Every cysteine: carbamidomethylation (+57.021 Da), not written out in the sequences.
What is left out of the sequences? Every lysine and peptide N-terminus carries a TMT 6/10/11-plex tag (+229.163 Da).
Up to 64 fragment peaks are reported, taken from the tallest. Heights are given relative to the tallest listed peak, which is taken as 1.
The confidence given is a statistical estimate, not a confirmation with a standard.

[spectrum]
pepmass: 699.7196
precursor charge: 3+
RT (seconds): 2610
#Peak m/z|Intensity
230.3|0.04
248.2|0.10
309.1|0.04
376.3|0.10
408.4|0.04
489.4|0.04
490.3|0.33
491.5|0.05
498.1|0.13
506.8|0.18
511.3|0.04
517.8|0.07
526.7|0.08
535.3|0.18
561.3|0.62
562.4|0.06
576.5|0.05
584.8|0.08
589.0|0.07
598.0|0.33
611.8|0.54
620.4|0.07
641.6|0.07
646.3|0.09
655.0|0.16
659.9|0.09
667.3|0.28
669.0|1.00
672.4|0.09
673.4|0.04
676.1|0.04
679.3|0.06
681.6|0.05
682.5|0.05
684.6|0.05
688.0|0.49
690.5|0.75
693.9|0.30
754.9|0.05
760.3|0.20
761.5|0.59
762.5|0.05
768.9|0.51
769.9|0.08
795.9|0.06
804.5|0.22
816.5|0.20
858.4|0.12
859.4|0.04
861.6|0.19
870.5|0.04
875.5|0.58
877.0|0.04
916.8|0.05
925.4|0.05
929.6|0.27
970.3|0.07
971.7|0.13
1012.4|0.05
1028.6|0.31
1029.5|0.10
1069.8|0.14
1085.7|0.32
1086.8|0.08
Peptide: ASGNSAVIVGHNAEANK
How sure: very strong, 99%
Could also be: none
Elemental formula: C83[13C]8H151N25[15N]2O29; Share of listed intensity explained: 70%; Backbone bonds with an ion: 11 of 16; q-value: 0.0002; Species: Paratrimastix pyriformis; Measured neutral mass: 2096.137 Da
What each peak is:
  376.3 y1
  490.3 y2
  491.5 y2 isotope
  535.3 y8++
  561.3 y3
  562.4 y3 isotope
  584.8 y9++
  611.8 b11++
  641.6 y10++
  646.3 b5
  659.9 b12-H2O++
  669.0 b12++
  672.4 y4-H2O
  673.4 y4-H2O isotope
  690.5 y4
  693.9 p-H2O+++
  761.5 y5
  762.5 y5 isotope
  768.9 b14++
  804.5 b15++
  816.5 b7
  858.4 y6-NH3
  859.4 y6-NH3 isotope
  861.6 b16++
  875.5 y6
  929.6 b8
  1012.4 y7
  1028.6 b9
  1029.5 b9 isotope
  1085.7 b10
  1086.8 b10 isotope

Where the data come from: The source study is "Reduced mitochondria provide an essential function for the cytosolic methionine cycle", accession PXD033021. Sampled organism(s): Paratrimastix pyriformis. Sample details: material: cells; tmt channels: differential centrifugation subcellular fractions (LOPIT). Protein digestion was performed with trypsin. Measured on Orbitrap Fusion (CID). Fragment tolerance: 0.5 m/z.